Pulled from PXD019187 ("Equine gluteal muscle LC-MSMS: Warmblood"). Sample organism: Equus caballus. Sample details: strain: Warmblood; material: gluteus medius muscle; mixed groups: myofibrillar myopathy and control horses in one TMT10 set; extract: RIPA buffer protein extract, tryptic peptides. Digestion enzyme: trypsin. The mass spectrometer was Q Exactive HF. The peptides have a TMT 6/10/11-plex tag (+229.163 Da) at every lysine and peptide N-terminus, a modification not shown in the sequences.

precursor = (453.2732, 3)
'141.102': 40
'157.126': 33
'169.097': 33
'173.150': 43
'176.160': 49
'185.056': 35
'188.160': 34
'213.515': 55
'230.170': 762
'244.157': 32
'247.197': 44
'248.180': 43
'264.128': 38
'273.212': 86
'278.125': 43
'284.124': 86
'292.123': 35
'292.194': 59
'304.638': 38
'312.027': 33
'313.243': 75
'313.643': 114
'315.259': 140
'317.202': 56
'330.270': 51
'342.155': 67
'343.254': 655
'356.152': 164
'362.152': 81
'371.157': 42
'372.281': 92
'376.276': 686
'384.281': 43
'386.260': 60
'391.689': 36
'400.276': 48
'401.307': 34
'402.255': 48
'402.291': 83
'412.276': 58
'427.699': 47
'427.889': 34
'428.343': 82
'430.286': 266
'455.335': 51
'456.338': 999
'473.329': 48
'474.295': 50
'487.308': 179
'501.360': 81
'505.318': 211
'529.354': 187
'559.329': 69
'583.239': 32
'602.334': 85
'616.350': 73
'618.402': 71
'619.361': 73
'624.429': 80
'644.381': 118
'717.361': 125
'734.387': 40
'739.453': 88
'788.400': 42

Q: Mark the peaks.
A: 376.276 = y1, 505.318 = y2, 619.361 = y3, 734.387 = y4, 343.254 = b1, 456.338 = b2, 624.429 = b4, 739.453 = b5, 487.308 = y2-H2O, 244.157 = y2-H2O²⁺, 602.334 = y3-NH3, 717.361 = y4-NH3, 788.400 = y5-NH3, 315.259 = a1, 428.343 = a2, 141.102 = int. PA-CO, 169.097 = int. PA, 284.124 = int. PAD, 230.170 = intact tag

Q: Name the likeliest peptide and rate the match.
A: LLPADNEK
Conf.: secure, 99%

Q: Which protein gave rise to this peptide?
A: Acetyltransferase component of pyruvate dehydrogenase complex (DLAT, A0A9L0TBB9), residues 613 to 620; number of other genes with the same peptide: 1.

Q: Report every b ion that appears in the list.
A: b1, b2, b4 and b5.